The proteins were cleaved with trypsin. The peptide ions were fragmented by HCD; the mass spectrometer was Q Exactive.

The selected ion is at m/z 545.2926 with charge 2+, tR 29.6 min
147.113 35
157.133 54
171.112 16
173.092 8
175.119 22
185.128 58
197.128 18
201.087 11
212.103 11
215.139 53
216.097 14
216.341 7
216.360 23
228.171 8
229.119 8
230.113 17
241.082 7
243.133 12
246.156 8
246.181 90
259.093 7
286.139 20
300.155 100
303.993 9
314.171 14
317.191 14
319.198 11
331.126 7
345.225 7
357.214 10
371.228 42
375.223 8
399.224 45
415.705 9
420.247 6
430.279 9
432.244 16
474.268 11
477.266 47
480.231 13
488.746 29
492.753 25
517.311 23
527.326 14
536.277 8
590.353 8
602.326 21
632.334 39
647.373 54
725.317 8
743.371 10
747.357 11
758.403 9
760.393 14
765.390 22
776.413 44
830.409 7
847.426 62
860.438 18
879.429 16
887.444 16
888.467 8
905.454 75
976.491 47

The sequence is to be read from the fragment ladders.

The precursor is at m/z 545.2926, its charge is 2+, and its neutral mass is 1088.571 Da.

y-ion ladder, read starting at the C-terminus, from H2O plus a proton (19.018):
y1 147.113: +128.095 = K
y3 319.198: +172.085 = a gap that could be A + T
y4 420.247: +101.049 = T
y5 477.266: +57.019 = G
y6 590.353: +113.087 = L/I
y7 647.373: +57.020 = G
y8 776.413: +129.040 = E
y9 905.454: +129.041 = E
y10 976.491: +71.037 = A
Remaining mass between the last y ion and MH+: 113.09 = L/I

b series, read from the N-terminus, beginning at a proton (1.007):
b2 185.128: +184.121 = a gap that could be A + L/I
b3 314.171: +129.043 = E

So far the sequence reads LAEEGLGT[172.085]K, with masses in place of the unread parts. I and L are not distinguished.

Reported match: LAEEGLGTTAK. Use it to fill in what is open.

TA weighs 172.085, for the gap of 172.085.
The peptide's calculated mass is 1088.571 Da.

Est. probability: 99%
Peak assignments:
300.155 → EGL internal
905.454 → y(9)
185.128 → b(2)
647.373 → y(7)
157.133 → a(2)
976.491 → y(10)
477.266 → y(5)
776.413 → y(8)
147.113 → y(1)
488.746 → y(10)(2+)
887.444 → y(9)-18
314.171 → b(3)
480.231 → y(10)-17(2+)
319.198 → y(3)
758.403 → y(8)-18
590.353 → y(6)
420.247 → y(4)
Apparently also in the isolation window: EISQDSLAAR, 2+, precursor 545.28. Ions: y(1) 175.119, b(2) 243.133, y(2) 246.156, y(3) 317.191, y(4) 430.279, y(5) 517.311, y(6) 632.334, y(7) 760.393, y(8) 847.426